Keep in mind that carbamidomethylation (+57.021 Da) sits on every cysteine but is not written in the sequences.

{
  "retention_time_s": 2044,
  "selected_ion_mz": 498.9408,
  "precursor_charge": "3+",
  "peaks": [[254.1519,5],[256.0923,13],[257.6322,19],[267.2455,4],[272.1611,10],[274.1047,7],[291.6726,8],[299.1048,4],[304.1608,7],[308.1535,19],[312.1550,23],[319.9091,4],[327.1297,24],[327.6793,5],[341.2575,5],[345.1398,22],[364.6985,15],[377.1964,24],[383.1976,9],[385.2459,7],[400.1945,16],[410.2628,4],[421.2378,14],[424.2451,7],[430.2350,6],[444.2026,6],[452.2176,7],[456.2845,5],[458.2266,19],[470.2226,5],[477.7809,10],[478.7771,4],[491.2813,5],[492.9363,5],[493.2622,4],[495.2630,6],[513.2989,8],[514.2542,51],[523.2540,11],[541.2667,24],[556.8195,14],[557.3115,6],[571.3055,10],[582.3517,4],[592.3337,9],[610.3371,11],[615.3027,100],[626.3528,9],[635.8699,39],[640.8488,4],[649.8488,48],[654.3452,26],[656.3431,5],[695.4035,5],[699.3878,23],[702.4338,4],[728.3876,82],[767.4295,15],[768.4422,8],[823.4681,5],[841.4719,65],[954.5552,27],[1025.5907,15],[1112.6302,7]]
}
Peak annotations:
254.1519 int. SAL-H2O
256.0923 int. DAS-H2O
257.6322 y4^2+
272.1611 int. SAL
274.1047 int. DAS
308.1535 y5^2+
312.1550 b3
345.1398 int. DASA
364.6985 y6^2+
377.1964 y3
385.2459 int. SALL
421.2378 y7^2+
452.2176 b5-H2O
470.2226 b5
477.7809 y8^2+
492.9363 precursor-H2O^3+
493.2622 precursor-NH3^3+
513.2989 y9^2+
514.2542 y4
523.2540 b6-H2O
541.2667 b6
556.8195 y10^2+
592.3337 y11^2+
615.3027 y5
626.3528 a7
640.8488 y12-H2O^2+
649.8488 y12^2+
654.3452 b7
699.3878 y13^2+
728.3876 y6
767.4295 b8
823.4681 y7-H2O
841.4719 y7
954.5552 y8
1025.5907 y9
1112.6302 y10
Candidate: PVDASALLLTHMAR
Estimated probability: 99%
Lower-ranked matches: none in contention
Chemical formula: C65H111N19O19S
Precursor error: -1.2 ppm
Matched intensity: 76%
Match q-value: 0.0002
Protein's organism: Myxococcus xanthus
Peptide ends: one end was not made by the enzyme

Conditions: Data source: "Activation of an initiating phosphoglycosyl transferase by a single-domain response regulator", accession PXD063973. Species of origin: Myxococcus xanthus DK 1622. Experimental condition: strain: DK1622 background; material: cells. The protease used was trypsin. Spectra were recorded on Orbitrap Exploris 480 using HCD fragmentation.